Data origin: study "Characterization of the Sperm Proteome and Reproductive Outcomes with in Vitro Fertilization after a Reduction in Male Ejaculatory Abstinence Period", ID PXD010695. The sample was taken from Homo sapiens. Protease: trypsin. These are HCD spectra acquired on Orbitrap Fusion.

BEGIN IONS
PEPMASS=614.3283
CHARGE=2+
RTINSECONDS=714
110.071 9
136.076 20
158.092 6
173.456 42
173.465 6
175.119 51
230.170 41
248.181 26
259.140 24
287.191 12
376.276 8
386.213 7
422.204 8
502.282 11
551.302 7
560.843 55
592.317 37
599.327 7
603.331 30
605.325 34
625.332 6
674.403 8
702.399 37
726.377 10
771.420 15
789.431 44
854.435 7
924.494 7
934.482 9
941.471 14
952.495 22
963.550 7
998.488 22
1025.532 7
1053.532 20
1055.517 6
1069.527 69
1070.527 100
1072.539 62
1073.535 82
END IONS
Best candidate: [TMT6plex]-GSQTVSYTR, 99%
Mods: a TMT 6/10/11-plex tag on the N-terminus
Formula: C49[13C]4H87N14[15N]O18
Mass error: -3.1 ppm
Share of listed intensity explained: 44%
Bonds covered: 8 of 8
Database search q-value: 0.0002
From protein: IgGFc-binding protein (FCGBP, Q9Y6R7)
Organism: Homo sapiens
Precursor neutral mass: 1226.642 Da
Labelled peaks: 175.119 = y1; 625.332 = y5; 726.377 = y6; 854.435 = y7; 941.471 = y8; 287.191 = b1; 502.282 = b3; 603.331 = b4; 702.399 = b5; 789.431 = b6; 952.495 = b7; 1053.532 = b8; 158.092 = y1-NH3; 259.140 = y2-NH3; 422.204 = y3-NH3; 771.420 = b6-H2O; 934.482 = b7-H2O; 674.403 = a5; 924.494 = a7; 605.325 = parent-H2O^2; 136.076 = Y immonium; 230.170 = whole tag